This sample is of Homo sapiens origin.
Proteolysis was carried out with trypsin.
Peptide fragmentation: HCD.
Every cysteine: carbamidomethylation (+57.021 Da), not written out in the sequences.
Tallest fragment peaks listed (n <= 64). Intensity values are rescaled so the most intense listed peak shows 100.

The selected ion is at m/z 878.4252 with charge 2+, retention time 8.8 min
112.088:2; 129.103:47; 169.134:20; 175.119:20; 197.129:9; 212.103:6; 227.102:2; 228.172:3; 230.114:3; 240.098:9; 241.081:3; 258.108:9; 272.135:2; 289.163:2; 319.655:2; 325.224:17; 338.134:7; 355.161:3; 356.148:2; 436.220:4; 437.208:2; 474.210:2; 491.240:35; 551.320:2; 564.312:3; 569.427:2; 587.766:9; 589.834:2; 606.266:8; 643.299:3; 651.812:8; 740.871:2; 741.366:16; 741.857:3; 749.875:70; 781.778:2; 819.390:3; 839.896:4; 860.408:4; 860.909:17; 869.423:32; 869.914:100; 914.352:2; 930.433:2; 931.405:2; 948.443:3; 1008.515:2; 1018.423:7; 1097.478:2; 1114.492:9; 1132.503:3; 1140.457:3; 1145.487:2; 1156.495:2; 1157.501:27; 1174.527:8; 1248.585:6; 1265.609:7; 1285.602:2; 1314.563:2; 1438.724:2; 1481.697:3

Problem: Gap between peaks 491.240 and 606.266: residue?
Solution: The step is 115.026; aspartate (D) has residue mass 115.027 and matches it.

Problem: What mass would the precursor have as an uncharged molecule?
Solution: 1754.836 Da, from (m/z − 1.00728) × 2.

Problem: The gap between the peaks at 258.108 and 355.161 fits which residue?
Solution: Gap: 97.053 | Match: proline (P) | Residue mass: 97.053

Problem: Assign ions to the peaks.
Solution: 175.119: y1 +R, 289.163: y2 +N, 491.240: y4 +MA, 606.266: y5 +D, 819.390: y7 +GR, 1174.527: y10 +PEE, 587.766: y10^2, 651.812: y11^2 +K, 749.875: y13^2 +PV, 258.108: b2 +QE, 355.161: b3 +P, 1265.609: b11, 272.135: y2-NH3, 474.210: y4-NH3, 931.405: y8-NH3, 1157.501: y10-NH3, 1285.602: y11-NH3, 643.299: y11-NH3^2, 740.871: y13-H2O^2, 741.366: y13-NH3^2, 240.098: b2-H2O, 241.081: b2-NH3, 338.134: b3-NH3, 436.220: b4-H2O, 437.208: b4-NH3, 564.312: b5-H2O, 1248.585: b11-NH3, 230.114: a2, 869.423: prec-H2O^2, 869.914: prec-NH3^2, 169.134: internal PV-CO, 197.129: internal PV, 227.102: internal EP, 228.172: internal VK, 325.224: internal PVK, 356.148: internal PEE, 551.320: internal PVKPE, 112.088: R-NH3 immonium

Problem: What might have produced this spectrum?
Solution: QEPVKPEEGRDMANR 99%